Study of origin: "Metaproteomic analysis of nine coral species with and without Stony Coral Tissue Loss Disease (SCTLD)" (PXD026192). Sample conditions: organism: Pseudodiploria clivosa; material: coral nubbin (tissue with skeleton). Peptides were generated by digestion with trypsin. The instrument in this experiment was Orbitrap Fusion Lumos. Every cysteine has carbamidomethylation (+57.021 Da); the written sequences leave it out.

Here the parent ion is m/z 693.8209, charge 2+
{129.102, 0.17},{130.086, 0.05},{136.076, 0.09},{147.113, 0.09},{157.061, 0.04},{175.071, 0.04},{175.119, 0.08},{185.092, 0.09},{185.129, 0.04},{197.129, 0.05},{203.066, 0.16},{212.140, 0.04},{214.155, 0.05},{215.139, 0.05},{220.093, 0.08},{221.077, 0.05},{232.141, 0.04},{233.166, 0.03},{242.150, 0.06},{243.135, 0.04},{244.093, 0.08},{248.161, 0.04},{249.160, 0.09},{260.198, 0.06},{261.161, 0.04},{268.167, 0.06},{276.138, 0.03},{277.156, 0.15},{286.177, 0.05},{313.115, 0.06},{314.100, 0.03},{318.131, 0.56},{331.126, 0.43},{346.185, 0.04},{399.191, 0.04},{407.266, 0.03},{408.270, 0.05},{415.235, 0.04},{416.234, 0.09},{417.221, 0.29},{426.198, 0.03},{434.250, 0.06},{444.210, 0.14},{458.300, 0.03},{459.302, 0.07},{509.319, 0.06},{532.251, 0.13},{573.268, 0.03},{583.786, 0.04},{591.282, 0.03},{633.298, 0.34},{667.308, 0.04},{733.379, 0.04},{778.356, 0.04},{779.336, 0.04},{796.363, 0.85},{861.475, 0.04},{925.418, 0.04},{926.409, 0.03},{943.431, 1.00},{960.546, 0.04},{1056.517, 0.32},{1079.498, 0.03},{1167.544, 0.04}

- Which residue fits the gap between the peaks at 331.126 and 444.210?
  Spacing 113.084 -> leucine or isoleucine (L/I), residue mass 113.084.

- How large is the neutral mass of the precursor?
  1385.627 Da, calculated as (m/z − 1.00728) × 2.

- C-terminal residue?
  R (arginine).

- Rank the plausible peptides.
  1. SNELFYTDANGR - 0.99

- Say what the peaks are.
  - y1+ +R, 175.119
- y2+ +G, 232.141
- y3+ +N, 346.185
- y4+ +A, 417.221
- y5+ +D, 532.251
- y6+ +T, 633.298
- y7+ +Y, 796.363
- y8+ +F, 943.431
- y9+ +L, 1056.517
- b3+ +SNE, 331.126
- b4+ +L, 444.210
- b5+ +F, 591.282
- y7-H2O+, 778.356
- y7-NH3+, 779.336
- y8-H2O+, 925.418
- y8-NH3+, 926.409
- y10-H2O+, 1167.544
- b3-H2O+, 313.115
- b3-NH3+, 314.100
- b4-H2O+, 426.198
- b5-H2O+, 573.268
- EL-CO internal, 215.139
- LF-CO internal, 233.166
- EL internal, 243.135
- NE internal, 244.093
- LF internal, 261.161
- Imm-Y, 136.076

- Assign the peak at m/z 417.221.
  At m/z 417.221: y4+, corresponding to the last 4 residues (ANGR), charge 1+.

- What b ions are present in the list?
  b3, b4 and b5.

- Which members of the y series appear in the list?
  y1, y2, y3, y4, y5, y6, y7, y8 and y9.